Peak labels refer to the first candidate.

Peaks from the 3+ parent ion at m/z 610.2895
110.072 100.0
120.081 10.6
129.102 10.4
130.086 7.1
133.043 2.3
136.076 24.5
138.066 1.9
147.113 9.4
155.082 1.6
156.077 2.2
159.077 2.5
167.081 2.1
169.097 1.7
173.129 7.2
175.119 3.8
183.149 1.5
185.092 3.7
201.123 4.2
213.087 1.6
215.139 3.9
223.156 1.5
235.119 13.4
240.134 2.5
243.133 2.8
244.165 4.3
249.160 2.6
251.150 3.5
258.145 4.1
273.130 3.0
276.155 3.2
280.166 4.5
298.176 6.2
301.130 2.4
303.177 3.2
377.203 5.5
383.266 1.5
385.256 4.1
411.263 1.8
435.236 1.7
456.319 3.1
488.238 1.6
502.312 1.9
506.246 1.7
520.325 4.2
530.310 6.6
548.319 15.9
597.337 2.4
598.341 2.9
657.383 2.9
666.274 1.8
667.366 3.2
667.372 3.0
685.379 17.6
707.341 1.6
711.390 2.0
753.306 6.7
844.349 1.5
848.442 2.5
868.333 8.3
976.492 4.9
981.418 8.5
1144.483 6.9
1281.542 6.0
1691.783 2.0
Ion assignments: y1 147.113; y2 276.155; y3 377.203; y4 506.246; y5 666.274; y6 753.306; y7 868.333; y8 981.418; y9 1144.483; y10 1281.542; y14 1691.783; b2 235.119; b4 435.236; b5 548.319; b6 685.379; b7 848.442; y1-H2O 129.102; y1-NH3 130.086; y2-H2O 258.145; y4-H2O 488.238; b5-H2O 530.310; b6-H2O 667.366; a5 520.325; a6 657.383; internal PS-H2O 167.081; internal SL-CO 173.129; internal PS 185.092; internal SL 201.123; internal LH-CO 223.156; internal LH 251.150; internal PSL-H2O 280.166; internal PSL 298.176; internal HY 301.130; internal PSLL 411.263; imm. H 110.072; imm. C(cam) 133.043; imm. Y 136.076
Assignment: HPSLLHYLDSC[Carbamidomethyl]ETEK (confidence 0.99)
Formula: C79H121N21O27S
Matched intensity: 80%
Bonds covered: 13 of 14
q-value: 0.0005

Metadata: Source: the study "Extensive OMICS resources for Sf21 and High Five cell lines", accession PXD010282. Organisms in this study: Spodoptera frugiperda and Trichoplusia ni. Recorded for this sample: strain: Sf21; material: cells; extract: tryptic peptides, high pH reversed-phase prefractionated; method: MaxQuant Andromeda peak list, HCD FTMS. enzyme=trypsin. These are deconvoluted peaks, so an ion of higher charge, the precursor included, can appear at its 1+ m/z.